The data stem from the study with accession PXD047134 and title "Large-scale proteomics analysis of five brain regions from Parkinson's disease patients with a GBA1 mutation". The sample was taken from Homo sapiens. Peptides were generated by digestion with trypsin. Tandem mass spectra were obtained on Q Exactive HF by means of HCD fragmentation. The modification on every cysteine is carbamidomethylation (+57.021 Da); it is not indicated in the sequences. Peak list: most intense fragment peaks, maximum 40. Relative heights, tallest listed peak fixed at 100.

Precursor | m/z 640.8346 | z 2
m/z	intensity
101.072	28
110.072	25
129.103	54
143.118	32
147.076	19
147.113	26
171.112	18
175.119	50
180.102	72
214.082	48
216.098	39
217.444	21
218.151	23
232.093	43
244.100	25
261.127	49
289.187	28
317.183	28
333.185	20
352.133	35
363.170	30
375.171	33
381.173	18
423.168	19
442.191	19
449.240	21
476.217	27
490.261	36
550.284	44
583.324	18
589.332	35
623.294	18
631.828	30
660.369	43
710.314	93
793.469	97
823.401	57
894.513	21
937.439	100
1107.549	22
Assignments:
793.469	y7
175.119	y1
631.828	precursor-H2O 2+
101.072	immonium Q
110.072	immonium H
894.513	y8
333.185	y3
583.324	y5
Top hit: EEQTPLHIASR, 0.99
Formula: C54H89N17O19
Precursor error: +2.0 ppm
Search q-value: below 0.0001
Organism: Homo sapiens
Observed mass: 1279.655 Da
Residues whose order the peaks leave open: E1-Q3, P5-L6, H7-I8, A9-S10